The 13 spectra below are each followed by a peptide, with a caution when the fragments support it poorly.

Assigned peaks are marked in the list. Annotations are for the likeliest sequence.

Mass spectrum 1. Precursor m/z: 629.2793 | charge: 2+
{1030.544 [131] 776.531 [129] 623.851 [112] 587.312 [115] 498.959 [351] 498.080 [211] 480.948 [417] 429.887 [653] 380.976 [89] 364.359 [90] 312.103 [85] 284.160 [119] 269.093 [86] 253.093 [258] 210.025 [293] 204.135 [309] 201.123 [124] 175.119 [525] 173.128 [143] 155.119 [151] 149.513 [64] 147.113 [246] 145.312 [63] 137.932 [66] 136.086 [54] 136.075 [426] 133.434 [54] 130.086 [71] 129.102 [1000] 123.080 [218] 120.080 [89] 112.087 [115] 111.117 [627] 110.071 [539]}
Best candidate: not identified

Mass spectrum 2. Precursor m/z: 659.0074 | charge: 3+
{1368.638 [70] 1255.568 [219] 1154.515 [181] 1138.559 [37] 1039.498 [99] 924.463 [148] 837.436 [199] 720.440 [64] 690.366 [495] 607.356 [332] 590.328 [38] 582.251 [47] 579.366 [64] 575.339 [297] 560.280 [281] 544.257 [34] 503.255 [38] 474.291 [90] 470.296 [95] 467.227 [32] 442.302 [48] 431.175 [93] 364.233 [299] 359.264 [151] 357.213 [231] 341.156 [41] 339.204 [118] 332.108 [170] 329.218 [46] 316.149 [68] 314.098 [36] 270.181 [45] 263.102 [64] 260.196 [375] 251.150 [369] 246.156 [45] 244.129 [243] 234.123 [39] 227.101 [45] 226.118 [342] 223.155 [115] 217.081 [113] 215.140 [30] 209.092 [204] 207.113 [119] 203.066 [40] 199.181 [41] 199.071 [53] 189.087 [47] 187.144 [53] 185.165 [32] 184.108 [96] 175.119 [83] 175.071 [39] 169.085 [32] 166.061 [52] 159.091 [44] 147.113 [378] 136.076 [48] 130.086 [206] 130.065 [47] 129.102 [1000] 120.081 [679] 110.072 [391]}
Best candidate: not identified

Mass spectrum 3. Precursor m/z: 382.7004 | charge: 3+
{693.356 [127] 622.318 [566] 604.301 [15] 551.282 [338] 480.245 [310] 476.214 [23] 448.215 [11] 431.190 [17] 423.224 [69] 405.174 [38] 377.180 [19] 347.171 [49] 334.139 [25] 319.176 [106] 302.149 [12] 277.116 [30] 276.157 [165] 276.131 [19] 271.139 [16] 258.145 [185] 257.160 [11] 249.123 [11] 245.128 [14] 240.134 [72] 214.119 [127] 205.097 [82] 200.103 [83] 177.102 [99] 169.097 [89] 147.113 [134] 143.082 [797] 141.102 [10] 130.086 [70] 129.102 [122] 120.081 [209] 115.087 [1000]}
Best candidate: not identified

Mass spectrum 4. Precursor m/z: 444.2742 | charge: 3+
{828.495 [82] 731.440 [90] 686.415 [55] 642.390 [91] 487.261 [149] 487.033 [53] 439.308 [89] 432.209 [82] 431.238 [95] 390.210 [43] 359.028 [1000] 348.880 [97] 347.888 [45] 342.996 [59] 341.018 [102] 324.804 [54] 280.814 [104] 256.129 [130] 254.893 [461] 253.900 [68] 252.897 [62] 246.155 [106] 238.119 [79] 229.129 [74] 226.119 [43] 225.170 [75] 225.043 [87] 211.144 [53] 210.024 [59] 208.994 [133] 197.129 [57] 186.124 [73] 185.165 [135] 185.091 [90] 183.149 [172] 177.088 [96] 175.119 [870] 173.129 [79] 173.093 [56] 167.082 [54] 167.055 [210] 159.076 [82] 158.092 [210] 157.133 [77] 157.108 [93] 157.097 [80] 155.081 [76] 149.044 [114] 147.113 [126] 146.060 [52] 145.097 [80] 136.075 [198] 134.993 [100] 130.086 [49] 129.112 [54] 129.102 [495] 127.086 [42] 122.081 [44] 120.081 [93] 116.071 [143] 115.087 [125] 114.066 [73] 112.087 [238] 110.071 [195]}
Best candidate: no peptide assigned

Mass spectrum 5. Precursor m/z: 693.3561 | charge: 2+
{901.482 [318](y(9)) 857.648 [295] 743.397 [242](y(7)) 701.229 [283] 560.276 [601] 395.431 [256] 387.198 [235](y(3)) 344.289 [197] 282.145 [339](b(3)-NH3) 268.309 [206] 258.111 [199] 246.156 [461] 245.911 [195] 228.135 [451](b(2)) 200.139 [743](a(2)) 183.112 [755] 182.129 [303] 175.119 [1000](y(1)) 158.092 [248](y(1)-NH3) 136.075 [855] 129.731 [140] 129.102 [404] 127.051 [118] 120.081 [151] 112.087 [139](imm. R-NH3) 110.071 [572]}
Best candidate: QVAADGTIAATPDR 75%; or something else 25%

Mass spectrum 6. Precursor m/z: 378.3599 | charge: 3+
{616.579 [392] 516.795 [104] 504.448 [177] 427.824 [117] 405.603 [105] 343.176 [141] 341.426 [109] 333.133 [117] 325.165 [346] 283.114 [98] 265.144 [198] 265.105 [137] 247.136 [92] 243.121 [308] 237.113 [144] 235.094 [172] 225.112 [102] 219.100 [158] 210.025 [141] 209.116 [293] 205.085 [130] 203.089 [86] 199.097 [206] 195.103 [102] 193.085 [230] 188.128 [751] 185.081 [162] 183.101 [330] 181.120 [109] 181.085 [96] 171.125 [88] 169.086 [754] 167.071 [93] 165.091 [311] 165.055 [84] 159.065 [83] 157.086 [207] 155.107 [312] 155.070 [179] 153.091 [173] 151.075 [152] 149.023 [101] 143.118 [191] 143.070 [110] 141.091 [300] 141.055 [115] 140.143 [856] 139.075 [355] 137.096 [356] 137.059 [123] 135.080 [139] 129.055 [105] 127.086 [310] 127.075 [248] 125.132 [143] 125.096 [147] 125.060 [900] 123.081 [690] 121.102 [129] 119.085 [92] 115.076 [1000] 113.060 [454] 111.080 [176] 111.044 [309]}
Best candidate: unidentified

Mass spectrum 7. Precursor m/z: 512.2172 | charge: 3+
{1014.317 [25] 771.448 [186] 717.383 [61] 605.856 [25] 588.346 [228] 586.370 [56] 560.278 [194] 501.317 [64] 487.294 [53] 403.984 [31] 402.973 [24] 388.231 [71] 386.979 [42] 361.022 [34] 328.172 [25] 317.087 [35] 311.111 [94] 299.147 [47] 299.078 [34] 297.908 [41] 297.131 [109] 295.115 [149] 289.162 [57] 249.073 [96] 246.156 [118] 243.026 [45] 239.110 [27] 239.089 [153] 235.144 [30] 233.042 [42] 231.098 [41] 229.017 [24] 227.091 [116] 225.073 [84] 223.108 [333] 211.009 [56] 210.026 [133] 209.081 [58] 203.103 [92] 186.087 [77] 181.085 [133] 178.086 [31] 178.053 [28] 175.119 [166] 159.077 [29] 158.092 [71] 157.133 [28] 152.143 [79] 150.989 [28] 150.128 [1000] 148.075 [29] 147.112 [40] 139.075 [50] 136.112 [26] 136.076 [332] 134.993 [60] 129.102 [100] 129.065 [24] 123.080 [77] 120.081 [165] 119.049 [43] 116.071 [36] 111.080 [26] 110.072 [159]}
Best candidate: no confident match

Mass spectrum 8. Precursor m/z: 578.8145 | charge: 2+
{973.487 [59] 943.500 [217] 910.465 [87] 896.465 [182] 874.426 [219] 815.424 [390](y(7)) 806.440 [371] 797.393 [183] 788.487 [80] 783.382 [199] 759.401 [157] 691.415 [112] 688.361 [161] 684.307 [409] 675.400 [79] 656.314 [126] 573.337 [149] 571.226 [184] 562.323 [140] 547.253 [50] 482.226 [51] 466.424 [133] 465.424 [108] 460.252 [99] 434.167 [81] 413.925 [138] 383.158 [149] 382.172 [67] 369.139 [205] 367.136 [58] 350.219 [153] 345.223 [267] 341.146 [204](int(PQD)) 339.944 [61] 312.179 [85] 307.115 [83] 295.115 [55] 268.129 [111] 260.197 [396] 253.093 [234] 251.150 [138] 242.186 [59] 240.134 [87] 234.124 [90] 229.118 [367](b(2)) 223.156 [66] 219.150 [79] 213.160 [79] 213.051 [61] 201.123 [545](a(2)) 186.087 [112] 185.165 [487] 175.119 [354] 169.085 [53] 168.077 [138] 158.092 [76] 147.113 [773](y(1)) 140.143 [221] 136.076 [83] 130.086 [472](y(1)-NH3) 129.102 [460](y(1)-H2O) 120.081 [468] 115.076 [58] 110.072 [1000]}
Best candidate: DLLPQDVTQK 50%; or something else 50%

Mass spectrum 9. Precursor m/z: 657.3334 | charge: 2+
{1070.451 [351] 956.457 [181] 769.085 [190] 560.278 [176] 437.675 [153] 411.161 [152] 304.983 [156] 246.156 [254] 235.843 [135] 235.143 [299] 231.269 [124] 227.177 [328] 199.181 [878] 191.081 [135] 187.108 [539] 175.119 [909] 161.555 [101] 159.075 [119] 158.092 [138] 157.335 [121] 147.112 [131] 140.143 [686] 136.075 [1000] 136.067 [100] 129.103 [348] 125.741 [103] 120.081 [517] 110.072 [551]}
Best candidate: no reliable match

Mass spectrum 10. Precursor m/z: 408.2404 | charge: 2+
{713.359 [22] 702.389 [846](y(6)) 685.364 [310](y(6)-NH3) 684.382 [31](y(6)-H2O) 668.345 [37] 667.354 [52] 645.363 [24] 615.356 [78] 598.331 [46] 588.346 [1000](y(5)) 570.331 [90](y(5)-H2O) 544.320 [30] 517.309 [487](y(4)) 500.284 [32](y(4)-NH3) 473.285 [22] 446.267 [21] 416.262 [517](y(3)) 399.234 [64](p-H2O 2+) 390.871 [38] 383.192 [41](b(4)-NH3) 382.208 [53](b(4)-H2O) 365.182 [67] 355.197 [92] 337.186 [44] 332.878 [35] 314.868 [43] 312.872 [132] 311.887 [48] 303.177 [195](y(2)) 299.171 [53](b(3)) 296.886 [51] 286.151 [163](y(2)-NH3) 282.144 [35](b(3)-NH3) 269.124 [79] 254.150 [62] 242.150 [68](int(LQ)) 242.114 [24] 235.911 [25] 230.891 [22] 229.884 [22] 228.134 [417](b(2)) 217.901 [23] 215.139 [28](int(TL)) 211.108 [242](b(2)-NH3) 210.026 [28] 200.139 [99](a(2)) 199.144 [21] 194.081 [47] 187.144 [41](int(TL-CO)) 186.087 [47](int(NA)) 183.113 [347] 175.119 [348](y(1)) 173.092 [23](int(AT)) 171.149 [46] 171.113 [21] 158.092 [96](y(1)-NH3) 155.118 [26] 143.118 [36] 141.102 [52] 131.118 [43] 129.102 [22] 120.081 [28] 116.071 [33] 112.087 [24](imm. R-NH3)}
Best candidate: LNATLQR 90%
Molecular formula: C34H62N12O11 | Precursor mass error: +0.2 ppm | Intensity explained: 74% | Stretches of unproven order: none

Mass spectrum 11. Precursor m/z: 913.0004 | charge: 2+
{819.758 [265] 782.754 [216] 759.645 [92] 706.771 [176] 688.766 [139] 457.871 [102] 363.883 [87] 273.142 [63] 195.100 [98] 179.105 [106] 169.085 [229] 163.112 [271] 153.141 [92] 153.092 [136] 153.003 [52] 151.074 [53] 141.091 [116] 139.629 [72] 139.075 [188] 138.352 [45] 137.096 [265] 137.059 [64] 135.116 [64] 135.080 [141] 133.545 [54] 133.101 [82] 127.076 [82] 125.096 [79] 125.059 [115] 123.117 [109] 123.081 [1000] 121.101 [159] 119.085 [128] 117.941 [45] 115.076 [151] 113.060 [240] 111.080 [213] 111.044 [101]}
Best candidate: no reliable match

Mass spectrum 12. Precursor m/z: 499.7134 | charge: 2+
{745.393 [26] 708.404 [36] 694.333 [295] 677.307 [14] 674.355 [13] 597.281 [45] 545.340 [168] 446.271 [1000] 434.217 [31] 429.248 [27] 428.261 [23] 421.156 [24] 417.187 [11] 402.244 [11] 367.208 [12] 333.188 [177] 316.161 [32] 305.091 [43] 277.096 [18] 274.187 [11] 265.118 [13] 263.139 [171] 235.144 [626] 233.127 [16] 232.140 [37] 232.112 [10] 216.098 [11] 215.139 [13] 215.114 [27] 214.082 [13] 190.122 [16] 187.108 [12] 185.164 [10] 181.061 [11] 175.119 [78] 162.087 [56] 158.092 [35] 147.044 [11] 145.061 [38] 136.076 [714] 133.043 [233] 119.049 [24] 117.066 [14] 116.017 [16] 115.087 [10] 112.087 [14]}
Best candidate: no confident match

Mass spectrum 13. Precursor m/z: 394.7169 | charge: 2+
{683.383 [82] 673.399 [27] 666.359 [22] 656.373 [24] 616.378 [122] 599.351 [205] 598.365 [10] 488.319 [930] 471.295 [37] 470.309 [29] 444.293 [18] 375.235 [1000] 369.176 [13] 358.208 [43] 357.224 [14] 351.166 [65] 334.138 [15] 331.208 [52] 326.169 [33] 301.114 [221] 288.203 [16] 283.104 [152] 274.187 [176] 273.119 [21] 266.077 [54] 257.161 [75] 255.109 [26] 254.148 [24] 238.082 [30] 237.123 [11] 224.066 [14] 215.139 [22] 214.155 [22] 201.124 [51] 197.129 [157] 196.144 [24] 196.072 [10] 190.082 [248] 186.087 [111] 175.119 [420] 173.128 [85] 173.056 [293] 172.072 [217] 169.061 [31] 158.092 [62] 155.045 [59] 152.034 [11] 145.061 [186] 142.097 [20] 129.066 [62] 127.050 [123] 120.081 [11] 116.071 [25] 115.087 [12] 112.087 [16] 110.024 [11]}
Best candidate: unidentified

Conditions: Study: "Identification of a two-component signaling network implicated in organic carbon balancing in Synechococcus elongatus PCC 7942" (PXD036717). Species: Synechococcus elongatus PCC 7942 = FACHB-805. The enzyme used for digestion was trypsin. The mass spectrometer used for acquisition was Q Exactive. Fragment m/z values are singly charged equivalents where a charge could be assigned, and as recorded otherwise.